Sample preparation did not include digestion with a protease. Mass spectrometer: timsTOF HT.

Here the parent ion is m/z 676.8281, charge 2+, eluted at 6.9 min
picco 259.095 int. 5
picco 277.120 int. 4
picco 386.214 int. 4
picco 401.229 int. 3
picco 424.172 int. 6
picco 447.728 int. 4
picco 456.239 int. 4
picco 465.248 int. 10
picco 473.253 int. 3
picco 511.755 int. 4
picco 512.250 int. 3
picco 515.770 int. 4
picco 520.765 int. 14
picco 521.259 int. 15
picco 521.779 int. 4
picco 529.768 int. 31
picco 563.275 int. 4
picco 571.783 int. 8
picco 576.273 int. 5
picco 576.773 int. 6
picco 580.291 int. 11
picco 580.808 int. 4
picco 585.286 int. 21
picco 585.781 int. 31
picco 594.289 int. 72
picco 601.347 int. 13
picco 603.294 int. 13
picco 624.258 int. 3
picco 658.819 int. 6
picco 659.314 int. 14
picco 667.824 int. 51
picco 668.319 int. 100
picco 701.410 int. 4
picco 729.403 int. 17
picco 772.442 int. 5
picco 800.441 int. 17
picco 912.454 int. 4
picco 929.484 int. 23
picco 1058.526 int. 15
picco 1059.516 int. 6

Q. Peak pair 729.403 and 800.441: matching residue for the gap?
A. The spacing of 71.038 matches alanine (A), whose residue mass is 71.037.

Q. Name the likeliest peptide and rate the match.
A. QTRSKQAEEEF
Probability: 99%

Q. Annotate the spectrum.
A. y3 = 424.172, y5 = 624.258, b3 = 386.214, b4 = 473.253, b5 = 601.347, b6 = 729.403, b7 = 800.441, b8 = 929.484, b8++ = 465.248, b9 = 1058.526, b9++ = 529.768, b10++ = 594.289, y2-H2O = 277.120, b8-NH3 = 912.454, b8-H2O++ = 456.239, b9-H2O++ = 520.765, b9-NH3++ = 521.259, b10-H2O++ = 585.286, b10-NH3++ = 585.781, a6 = 701.410, a7 = 772.442, parent-H2O++ = 667.824, parent-NH3++ = 668.319, EE internal = 259.095

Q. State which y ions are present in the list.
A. y3 and y5.

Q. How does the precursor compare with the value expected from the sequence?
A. The calculated m/z comes out at 676.8257, for an error of +3.6 ppm.

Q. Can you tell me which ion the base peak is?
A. The peak at m/z 668.319 is the ion parent-NH3++, which here means the whole peptide after loss of ammonia.